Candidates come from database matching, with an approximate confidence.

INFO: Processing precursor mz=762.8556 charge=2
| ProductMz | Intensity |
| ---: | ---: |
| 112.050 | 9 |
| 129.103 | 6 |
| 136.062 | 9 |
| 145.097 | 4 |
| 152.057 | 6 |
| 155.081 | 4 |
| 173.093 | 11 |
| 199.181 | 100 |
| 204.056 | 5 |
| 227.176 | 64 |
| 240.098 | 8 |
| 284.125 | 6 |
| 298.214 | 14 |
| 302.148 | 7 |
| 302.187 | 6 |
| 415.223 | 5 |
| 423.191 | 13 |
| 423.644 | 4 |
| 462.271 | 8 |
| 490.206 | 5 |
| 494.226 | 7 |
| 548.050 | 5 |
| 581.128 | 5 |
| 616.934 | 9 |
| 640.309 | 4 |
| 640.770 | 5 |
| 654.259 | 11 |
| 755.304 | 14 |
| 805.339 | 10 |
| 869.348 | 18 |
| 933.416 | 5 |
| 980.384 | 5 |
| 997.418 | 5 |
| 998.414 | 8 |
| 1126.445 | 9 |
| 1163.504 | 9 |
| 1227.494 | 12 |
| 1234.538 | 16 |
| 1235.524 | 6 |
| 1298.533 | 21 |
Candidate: IIATEQNTC(cam)AM(ox)EK
Confidence in the match: 99%
Mods: carbamidomethylation on C9 and oxidation on M11
Precursor error: +0.4 ppm
Matched intensity: 74%
Bond coverage: 9 of 12
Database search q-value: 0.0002
Order not shown by the fragments: M11-K13
Peak identities: 129.103 [y1-H2O+], 145.097 [int(AT-CO)], 155.081 [int(AT-H2O)], 173.093 [int(AT)], 199.181 [a2+], 227.176 [b2+], 298.214 [b3+], 423.191 [y3+], 490.206 [y8-H2O++], 494.226 [y4+], 640.770 [y11-H2O++], 654.259 [y5+], 755.304 [y6+], 869.348 [y7+], 980.384 [y8-NH3+], 997.418 [y8+], 1126.445 [y9+], 1163.504 [y10-CH4SO+], 1227.494 [y10+], 1234.538 [y11-CH4SO+], 1298.533 [y11+]

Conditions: Organism: Homo sapiens. The study maps RNA-binding proteins (the RBPome) of primary T helper cells by UV crosslinking followed by oligo-dT RNA interactome capture and orthogonal organic phase separation. This human RNA interactome capture subset compares UV-crosslinked with non-crosslinked CD4+ T cell blasts cultured under TH0 conditions from separate donors, plus one induced regulatory T cell sample. Experimental condition: material: induced regulatory CD4+ T cells; treatment: UV crosslinking; extract: oligo-dT RNA interactome capture eluate, RNase treated. Digest: trypsin. Fragmentation was carried out by HCD, with Q Exactive HF as the instrument.